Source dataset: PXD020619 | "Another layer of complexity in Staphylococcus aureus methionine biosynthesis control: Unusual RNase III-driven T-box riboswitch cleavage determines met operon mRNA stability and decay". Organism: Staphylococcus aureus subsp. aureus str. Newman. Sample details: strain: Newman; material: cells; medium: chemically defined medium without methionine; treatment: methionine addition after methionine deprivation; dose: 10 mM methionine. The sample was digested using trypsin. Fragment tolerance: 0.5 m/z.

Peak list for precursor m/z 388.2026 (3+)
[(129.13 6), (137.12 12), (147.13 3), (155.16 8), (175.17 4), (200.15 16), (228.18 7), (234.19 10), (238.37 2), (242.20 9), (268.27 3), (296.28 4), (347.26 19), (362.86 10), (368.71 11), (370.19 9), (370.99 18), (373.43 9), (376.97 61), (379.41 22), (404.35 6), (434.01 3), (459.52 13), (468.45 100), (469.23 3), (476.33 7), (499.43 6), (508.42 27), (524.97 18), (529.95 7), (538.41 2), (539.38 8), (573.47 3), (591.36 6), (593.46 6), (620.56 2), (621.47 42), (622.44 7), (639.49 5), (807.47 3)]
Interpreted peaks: 129.13 is y1-H2O, 147.13 is y1, 200.15 is a2, 228.18 is b2, 234.19 is y2, 296.28 is y5++, 347.26 is y3, 404.35 is y7++, 468.45 is y8++, 476.33 is y4, 524.97 is y9++, 591.36 is y5, 807.47 is y7
Plausible peptides:
1. NIKSEDEISK 0.99
Formula: C48H83N13O20; Bond coverage: 8 of 9; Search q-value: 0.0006; Protein: Uncharacterized peptidase SAV1708 (SAV1708, Q99TF5); Residues: 129-138; Observed mass: 1161.586 Da; Order not shown by the fragments: S4-E5